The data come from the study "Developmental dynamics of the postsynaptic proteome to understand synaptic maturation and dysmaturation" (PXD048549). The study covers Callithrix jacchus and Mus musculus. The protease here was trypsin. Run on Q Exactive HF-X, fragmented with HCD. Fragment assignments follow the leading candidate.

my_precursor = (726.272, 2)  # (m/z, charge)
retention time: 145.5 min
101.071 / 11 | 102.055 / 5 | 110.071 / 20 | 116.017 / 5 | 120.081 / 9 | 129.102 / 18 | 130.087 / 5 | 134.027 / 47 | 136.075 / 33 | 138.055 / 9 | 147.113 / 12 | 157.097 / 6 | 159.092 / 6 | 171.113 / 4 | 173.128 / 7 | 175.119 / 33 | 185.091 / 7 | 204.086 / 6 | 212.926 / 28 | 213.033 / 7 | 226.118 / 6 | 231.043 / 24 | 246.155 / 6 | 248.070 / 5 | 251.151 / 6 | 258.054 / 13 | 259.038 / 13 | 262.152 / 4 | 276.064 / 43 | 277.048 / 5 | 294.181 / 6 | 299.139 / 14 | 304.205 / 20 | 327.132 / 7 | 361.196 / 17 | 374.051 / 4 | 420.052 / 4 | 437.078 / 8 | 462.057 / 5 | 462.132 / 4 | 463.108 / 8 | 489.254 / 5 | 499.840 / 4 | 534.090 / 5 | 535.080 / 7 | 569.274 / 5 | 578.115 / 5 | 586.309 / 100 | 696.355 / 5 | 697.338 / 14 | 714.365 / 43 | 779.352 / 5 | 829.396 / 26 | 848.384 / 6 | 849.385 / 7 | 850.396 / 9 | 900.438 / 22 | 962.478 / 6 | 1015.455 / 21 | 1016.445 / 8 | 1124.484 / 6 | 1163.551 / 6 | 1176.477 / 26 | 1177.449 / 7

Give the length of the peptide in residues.
11 residues in total.

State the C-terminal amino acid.
R (arginine).

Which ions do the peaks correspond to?
y(1) at 175.119, y(2) at 361.196, y(3) at 489.254, y(4) at 586.309, y(5) at 714.365, y(6) at 829.396, y(7) at 900.438, y(8) at 1015.455, y(9) at 1176.477, b(2) at 276.064, b(3) at 437.078, y(4)-NH3 at 569.274, y(5)-NH3 at 697.338, b(2)-H2O at 258.054, b(2)-NH3 at 259.038, b(3)-NH3 at 420.052, b(4)-H2O at 534.090, b(4)-NH3 at 535.080, a(1) at 134.027, a(2) at 248.070, int(QP) at 226.118, int(C[Carboxymethyl]D) at 277.048, int(C[Carboxymethyl]DAD) at 463.108, imm(Q) at 101.071, imm(W) at 159.092

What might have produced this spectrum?
1. C[Carboxymethyl]NC[Carboxymethyl]DADQPQWR: 99%